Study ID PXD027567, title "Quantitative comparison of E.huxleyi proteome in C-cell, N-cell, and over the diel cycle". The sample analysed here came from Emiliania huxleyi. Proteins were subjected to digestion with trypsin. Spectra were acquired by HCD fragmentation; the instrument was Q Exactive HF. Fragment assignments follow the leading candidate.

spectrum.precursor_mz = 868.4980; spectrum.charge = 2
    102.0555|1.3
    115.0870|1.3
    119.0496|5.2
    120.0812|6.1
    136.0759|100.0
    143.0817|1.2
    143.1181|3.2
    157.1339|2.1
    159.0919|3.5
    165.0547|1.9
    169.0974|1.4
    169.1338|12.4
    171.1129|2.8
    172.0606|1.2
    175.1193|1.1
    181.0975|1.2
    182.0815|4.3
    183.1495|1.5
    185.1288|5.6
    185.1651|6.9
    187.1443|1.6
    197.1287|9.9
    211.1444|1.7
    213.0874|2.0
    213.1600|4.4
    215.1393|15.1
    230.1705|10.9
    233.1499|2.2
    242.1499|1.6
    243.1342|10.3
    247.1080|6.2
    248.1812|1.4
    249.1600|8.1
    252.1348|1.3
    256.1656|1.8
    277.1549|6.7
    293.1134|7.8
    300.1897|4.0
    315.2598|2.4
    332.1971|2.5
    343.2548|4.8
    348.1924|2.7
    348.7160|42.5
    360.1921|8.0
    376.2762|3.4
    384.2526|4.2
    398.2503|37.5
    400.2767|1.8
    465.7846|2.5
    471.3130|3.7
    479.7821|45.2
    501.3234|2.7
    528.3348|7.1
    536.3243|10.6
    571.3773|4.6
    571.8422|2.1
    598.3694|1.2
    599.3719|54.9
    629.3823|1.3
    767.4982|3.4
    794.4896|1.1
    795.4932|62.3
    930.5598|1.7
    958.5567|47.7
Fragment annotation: 182.0815 -> y1 | 343.2548 -> b1 | 400.2767 -> b2 | 471.3130 -> b3 | 528.3348 -> b4 | 599.3719 -> b5 | 795.4932 -> b7 | 958.5567 -> b8 | 293.1134 -> y2-H2O | 315.2598 -> a1 | 571.3773 -> a5 | 767.4982 -> a7 | 930.5598 -> a8 | 115.0870 -> int(AA-CO) | 143.0817 -> int(AA) | 143.1181 -> int(AV-CO) | 157.1339 -> int(LA-CO) | 169.0974 -> int(AP) | 169.1338 -> int(PV-CO) | 171.1129 -> int(AV) | 185.1288 -> int(LA) | 185.1651 -> int(VL-CO) | 197.1287 -> int(PV) | 213.1600 -> int(VL) | 215.1393 -> int(LE-CO) | 242.1499 -> int(AAV) | 243.1342 -> int(LE) | 249.1600 -> int(YL-CO) | 256.1656 -> int(LAA) | 277.1549 -> int(YL) | 348.1924 -> int(YLA) | 360.1921 -> int(PVY) | 102.0555 -> imm E | 136.0759 -> imm Y | 230.1705 -> cleaved tag
Assignment: [TMT6plex]-IGAGAPVYLAAVLEY
Estimated confidence: almost certain
Modified residues: a TMT 6/10/11-plex tag on the N-terminus
Calculated monoisotopic mass: 1734.9759 Da
Error: +3.2 ppm
Explained intensity: 68%
Bonds covered: 8 of 14
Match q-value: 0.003
Neutral mass: 1734.981 Da
Cleavage: one end was not made by the enzyme
Residues the ladder does not order: P6-V7, L9-E14